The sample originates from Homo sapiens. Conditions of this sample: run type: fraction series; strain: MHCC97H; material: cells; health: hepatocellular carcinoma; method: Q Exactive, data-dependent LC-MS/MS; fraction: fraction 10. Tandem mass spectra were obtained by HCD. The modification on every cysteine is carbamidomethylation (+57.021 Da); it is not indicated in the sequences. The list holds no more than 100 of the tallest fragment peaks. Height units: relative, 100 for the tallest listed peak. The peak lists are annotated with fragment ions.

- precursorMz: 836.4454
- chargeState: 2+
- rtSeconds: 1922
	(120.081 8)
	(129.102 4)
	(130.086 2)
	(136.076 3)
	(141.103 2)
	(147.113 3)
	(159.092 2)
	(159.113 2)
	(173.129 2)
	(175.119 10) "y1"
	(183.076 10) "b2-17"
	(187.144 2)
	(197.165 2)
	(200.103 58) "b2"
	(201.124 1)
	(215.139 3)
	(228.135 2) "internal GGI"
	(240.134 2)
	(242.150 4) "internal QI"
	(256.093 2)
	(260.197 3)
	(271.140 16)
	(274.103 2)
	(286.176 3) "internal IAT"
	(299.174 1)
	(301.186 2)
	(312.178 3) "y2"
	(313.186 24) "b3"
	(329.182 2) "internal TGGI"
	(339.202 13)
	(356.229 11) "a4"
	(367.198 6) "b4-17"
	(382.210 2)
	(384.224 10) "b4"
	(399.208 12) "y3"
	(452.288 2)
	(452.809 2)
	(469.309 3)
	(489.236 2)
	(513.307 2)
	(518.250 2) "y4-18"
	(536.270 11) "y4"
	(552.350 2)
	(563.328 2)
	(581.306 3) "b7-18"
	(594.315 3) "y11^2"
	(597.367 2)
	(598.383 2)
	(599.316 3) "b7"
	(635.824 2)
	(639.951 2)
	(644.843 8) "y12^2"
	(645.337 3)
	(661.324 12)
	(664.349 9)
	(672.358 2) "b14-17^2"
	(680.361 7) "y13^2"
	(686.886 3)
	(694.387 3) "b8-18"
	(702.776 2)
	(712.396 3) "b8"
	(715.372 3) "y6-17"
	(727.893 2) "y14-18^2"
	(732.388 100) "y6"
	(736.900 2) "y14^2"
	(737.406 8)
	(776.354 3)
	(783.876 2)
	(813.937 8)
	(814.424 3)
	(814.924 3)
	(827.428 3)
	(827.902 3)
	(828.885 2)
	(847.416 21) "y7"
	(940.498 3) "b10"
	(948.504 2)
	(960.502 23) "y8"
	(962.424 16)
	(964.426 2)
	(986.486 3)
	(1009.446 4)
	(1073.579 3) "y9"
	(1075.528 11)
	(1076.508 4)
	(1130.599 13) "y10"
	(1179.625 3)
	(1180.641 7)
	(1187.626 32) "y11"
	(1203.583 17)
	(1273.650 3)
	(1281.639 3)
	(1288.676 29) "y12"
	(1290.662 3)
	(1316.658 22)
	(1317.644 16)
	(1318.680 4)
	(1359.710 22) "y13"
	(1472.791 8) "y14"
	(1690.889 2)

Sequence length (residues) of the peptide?
The peptide is 16 residues long.

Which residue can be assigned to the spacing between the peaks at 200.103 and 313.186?
Subtraction gives 113.083, which matches the residue mass of leucine or isoleucine (L/I) (113.084).

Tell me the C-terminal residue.
Arginine, written R.

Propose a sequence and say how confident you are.
AQIATGGIIDPVHSHR
Est. probability: 90%
Other candidates: none

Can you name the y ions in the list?
y1, y2, y3, y4, y6, y7, y8, y9, y10, y11, y12, y13 and y14.

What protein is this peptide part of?
Plectin (PLEC, Q15149), residues 3604 to 3619 (not unique: other genes encoding it, 1).